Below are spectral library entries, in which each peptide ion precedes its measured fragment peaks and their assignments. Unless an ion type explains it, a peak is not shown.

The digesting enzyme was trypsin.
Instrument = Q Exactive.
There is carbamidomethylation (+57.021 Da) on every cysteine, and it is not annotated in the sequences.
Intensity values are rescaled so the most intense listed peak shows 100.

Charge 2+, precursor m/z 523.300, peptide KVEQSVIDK
101.108=6.7[a1] 129.103=100.0[y1-H2O] 130.087=25.0[y1-NH3] 147.113=28.5[y1] 244.129=7.7[y2-H2O] 262.141=36.6[y2] 315.166=5.4[QSV internal] 327.131=11.3[EQS-H2O internal] 345.142=4.7[EQS internal] 375.225=17.4[y3]
444.210=9.8[VEQS internal] 561.324=9.3[y5] 671.370=6.8[b6] 672.364=5.7[y6-NH3] 689.378=4.4[y6] 801.412=18.0[y7-NH3] 818.427=23.8[y7] 917.490=17.5[y8] 1045.594=10.5[precursor]
Posterior probability: 99%

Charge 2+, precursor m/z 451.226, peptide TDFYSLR
120.079=100.0[imm(F)] 136.076=19.2[imm(Y)] 175.119=42.1[y1] 189.087=12.1[a2] 217.082=30.8[b2] 375.234=33.0[y3] 538.298=55.9[y4] 685.364=51.7[y5]
Posterior probability: 95%

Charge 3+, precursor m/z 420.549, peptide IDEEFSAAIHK
102.056=19.2[imm(E)] 110.072=93.6[imm(H)] 120.081=100.0[imm(F)] 129.102=35.2[y1-H2O] 130.086=27.1[y1-NH3] 147.113=13.4[y1] 201.123=9.5[a2] 217.082=51.3[DE-CO internal] 229.119=11.9[b2] 245.076=44.4[DE internal]
251.150=10.5[IH internal] 266.161=31.5[y2-H2O] 284.173=54.3[y2] 374.118=13.0[DEE internal] 468.292=20.6[y4] 539.334=13.0[y5] 626.362=19.5[y6] 773.425=10.3[y7]
Posterior probability: 99%